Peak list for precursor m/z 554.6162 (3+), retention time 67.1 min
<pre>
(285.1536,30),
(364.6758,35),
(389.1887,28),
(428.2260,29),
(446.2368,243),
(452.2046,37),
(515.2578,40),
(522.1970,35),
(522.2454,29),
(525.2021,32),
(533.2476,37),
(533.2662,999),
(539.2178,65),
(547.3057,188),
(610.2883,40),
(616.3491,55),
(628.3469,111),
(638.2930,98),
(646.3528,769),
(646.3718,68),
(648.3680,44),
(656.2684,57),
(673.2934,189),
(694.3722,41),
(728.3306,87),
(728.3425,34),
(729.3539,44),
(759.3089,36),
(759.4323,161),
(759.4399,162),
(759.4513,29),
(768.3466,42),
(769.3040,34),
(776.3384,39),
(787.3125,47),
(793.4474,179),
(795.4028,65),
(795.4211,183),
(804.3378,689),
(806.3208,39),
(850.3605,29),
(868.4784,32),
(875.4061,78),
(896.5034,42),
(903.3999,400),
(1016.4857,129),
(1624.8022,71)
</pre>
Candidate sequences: {"K(+57.02)DWEGMVLLSSSPR": 0.30}
Precursor neutral mass: 1660.827 Da
Fragment ions: y4-H2O = 428.2260 | y4 = 446.2368 | b7 2+ = 452.2046 | y5-H2O = 515.2578 | y5 = 533.2662 | y6-H2O = 628.3469 | y6 = 646.3528 | b5-NH3 = 656.2684 | b5 = 673.2934 | y7 = 759.4323 | a6 = 776.3384 | b6-NH3 = 787.3125 | b6 = 804.3378 | a7 = 875.4061 | b7 = 903.3999 | b8 = 1016.4857

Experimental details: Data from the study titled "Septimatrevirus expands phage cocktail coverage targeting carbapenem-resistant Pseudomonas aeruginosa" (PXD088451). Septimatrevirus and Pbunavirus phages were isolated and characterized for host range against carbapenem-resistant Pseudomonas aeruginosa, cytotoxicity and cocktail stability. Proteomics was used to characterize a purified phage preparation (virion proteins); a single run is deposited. Protease for the digest: trypsin. Data acquired on timsTOF HT.